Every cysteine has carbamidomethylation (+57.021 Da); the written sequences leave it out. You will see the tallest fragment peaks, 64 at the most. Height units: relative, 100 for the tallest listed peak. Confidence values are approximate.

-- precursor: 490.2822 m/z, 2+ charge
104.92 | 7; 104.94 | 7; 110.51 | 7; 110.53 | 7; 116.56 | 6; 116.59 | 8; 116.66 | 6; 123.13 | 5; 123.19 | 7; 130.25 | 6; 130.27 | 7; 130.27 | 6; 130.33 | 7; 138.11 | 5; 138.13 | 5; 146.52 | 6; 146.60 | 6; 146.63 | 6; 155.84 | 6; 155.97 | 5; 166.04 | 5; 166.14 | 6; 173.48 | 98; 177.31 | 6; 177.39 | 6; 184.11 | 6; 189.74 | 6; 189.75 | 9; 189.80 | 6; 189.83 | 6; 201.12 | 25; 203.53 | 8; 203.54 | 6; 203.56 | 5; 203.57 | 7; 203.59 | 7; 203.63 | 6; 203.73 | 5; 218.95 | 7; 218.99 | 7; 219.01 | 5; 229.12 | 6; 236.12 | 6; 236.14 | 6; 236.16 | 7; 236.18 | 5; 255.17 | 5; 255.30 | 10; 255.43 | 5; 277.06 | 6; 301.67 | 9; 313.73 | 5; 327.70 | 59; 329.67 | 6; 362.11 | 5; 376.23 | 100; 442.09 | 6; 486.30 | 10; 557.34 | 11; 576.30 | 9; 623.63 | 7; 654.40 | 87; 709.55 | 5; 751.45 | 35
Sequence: DLPPATPIR
Confidence: 99%
Modified residues: none
Error: +0.0 ppm
Cleavages seen: 4 of 8
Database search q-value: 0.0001
Fragment matches: y7²⁺ = 376.23, y6 = 654.40, y6²⁺ = 327.70, y7 = 751.45, a2 = 201.12, y5 = 557.34, y4 = 486.30, b2 = 229.12

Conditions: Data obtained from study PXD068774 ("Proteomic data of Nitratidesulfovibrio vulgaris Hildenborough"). Species sampled: Nitratidesulfovibrio vulgaris str. Hildenborough. Sample conditions: strain: Hildenborough DSM 644; material: whole cell pellet; treatment: no sulfamethoxazole; dose: 0 µM; medium: hydrogen, acetate, sulfate; time: day 31, late stationary phase; extract: tryptic digest of crude extract. Peptides were produced with trypsin as the protease. Note that the data were acquired on Orbitrap Fusion with HCD fragmentation.